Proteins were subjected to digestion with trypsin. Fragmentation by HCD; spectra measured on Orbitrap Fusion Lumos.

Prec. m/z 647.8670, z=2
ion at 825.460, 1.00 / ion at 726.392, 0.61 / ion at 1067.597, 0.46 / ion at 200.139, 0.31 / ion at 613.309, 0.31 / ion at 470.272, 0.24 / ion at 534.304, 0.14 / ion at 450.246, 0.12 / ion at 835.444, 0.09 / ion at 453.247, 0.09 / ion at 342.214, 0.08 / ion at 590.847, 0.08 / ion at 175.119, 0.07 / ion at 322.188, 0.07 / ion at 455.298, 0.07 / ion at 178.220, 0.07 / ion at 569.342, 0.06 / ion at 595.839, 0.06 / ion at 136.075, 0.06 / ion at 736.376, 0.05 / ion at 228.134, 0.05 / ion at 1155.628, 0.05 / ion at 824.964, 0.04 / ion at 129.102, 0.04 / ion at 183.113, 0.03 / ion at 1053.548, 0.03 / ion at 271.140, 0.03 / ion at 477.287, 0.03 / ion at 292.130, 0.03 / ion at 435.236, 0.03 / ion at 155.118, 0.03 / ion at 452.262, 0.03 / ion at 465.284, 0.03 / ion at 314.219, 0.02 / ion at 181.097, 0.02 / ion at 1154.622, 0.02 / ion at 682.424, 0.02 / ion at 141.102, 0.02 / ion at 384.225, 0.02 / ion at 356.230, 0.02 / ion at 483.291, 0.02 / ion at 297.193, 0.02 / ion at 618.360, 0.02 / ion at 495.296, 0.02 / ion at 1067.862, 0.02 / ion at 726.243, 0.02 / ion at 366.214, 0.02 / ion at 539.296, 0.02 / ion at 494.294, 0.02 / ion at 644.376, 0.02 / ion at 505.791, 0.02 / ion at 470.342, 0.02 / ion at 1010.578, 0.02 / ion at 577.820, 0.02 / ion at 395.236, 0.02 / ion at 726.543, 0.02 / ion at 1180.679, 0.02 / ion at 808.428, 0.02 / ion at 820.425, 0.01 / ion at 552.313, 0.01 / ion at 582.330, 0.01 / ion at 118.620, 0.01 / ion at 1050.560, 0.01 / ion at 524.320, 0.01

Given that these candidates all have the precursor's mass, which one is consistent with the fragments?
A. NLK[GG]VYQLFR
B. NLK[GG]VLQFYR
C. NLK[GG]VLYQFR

C: NLK[GG]VLYQFR.

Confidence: 99%
Peak identities:
175.12  y1
322.19  y2
450.25  y3
613.31  y4
726.39  y5
825.46  y6
1067.60  y7
534.30  y7²⁺
1180.68  y8
590.85  y8²⁺
228.13  b2
470.27  b3
569.34  b4
682.42  b5
808.43  y6-NH3
582.33  y8-NH3²⁺
452.26  b3-H2O
453.25  b3-NH3
552.31  b4-NH3
200.14  a2
292.13  internal-YQ
314.22  internal-K[GG]V-CO
342.21  internal-K[GG]V
356.23  internal-LK[GG]
455.30  internal-LK[GG]V
618.36  internal-K[GG]VLY
136.08  imm(Y)